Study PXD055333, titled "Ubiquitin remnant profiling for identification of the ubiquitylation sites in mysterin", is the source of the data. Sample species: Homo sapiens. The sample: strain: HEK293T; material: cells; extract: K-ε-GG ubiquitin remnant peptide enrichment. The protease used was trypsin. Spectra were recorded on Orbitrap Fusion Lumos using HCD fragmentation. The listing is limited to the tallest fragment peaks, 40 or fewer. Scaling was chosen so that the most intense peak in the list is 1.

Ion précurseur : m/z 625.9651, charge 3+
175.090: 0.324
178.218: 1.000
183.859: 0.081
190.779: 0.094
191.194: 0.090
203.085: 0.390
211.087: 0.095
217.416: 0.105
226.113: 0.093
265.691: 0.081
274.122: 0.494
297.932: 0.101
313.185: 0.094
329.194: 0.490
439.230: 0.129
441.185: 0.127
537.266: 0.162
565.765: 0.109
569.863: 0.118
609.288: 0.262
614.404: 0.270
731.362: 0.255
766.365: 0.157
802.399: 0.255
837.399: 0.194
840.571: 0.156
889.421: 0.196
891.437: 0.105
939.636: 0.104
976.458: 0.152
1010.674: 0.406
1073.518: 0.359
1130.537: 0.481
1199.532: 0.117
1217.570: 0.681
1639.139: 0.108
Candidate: MAAAGGTVSGPSSAC[Carbamidomethyl]K[GG]PGR
How sure: 99%
Matched intensity: 60% | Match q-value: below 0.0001 | Protein match: E3 ubiquitin-protein ligase HECTD1 (HECTD1, Q9ULT8) | Position in protein: 240-258 | Precursor neutral mass: 1874.873 Da
Annotation:
- a2, 175.090
- b2, 203.085
- b3, 274.122
- y3, 329.194
- b6-H2O, 441.185
- y9^2+, 537.266
- y10^2+, 565.765
- y11^2+, 609.288
- y5, 731.362
- y15^2+, 766.365
- y6, 802.399
- y17^2+, 837.399
- y7, 889.421
- y8, 976.458
- y9, 1073.518
- y10, 1130.537
- y11, 1217.570